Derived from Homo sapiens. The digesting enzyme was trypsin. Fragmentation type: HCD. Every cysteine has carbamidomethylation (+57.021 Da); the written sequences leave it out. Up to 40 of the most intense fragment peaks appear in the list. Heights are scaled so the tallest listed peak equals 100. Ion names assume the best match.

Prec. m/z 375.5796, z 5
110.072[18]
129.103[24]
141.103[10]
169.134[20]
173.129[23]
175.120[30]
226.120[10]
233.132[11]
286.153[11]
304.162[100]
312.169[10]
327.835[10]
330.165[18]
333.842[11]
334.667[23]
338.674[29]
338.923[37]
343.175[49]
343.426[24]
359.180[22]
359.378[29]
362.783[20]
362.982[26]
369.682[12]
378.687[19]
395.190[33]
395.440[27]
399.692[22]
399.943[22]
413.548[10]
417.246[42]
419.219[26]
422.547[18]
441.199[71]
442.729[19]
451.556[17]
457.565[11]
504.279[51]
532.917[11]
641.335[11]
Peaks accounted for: 110.072 -> immonium H, 175.120 -> y1, 233.132 -> a2, 286.153 -> y2-H2O, 304.162 -> y2, 312.169 -> y5-H2O^2+, 330.165 -> internal-SLE, 362.783 -> precursor-CH4SO^5+, 362.982 -> precursor-CH4SO^5+ M+1, 369.682 -> y6-H2O^2+, 378.687 -> y6^2+, 417.246 -> y3, 419.219 -> y10^3+, 441.199 -> b4-CH4SO, 504.279 -> y4, 641.335 -> y5
Best hit: M(+15.99)IEDNKENKDHSLER, 0.99
Modifications: oxidation on M1
Calculated mass: 1872.8636 Da
Matched intensity: 48%
Protein match: Tryptophan 5-hydroxylase 1 (TPH1, P17752)
Residues: 1-15
Protein's organism: Homo sapiens
Residues whose order the peaks leave open: M1-N5, K6-K9